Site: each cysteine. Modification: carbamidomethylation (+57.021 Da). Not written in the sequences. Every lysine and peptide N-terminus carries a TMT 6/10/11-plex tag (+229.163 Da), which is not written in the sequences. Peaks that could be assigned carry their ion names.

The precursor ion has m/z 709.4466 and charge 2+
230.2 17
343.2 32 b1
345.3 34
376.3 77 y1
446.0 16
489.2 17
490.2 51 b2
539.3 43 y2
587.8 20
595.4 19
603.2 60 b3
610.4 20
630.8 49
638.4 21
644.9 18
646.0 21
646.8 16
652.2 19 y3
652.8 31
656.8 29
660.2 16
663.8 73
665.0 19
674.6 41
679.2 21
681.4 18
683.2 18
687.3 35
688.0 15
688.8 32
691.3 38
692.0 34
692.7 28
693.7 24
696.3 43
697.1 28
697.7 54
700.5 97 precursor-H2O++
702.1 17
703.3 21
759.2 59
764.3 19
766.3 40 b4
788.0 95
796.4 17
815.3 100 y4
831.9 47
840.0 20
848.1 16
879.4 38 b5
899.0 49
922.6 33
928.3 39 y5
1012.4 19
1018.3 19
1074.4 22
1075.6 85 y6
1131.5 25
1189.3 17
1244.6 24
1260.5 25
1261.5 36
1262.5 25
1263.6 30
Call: LFIYLYK [very high]
PTMs: only the fixed ones
Monoisotopic mass: 1416.8787 Da
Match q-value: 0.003
Source protein: WD repeat and FYVE domain-containing protein 3 (Wdfy3, Q6VNB8)
Position in protein: 768-774
Observed mass: 1416.879 Da
Stretches of unproven order: none

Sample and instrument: The origin of the sample is Mus musculus. The digesting enzyme was trypsin. Ion dissociation was performed by CID. Fragment masses are of low resolution, good to about 0.5 m/z.